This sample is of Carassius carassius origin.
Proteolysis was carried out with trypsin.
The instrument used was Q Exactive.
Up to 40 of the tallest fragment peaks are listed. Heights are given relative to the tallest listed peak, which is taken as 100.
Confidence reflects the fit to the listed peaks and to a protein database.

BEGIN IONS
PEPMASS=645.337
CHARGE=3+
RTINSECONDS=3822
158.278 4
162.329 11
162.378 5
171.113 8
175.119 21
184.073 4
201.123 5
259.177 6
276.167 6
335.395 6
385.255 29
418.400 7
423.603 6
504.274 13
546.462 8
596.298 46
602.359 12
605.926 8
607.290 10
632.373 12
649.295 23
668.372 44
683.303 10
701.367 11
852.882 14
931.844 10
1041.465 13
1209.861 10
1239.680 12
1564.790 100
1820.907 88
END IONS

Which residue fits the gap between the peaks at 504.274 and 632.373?
Here the gap is 128.099, a match for lysine (K) with its residue mass of 128.095.

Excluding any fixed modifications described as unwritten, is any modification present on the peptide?
No, nothing to report.

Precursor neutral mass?
Result 1932.989 Da; calc: (m/z − 1.00728) × 3.

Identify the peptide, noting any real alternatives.
IGAQYDQEGNLIKVETR
Conf.: high
Not ruled out: none close

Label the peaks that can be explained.
| m/z | ion |
|---|---|
| 171.113 | b2 |
| 175.119 | y1 |
| 276.167 | y2 |
| 504.274 | y4 |
| 632.373 | y5 |
| 701.367 | y12 2+ |
| 1564.790 | y13 |
| 1820.907 | y16 |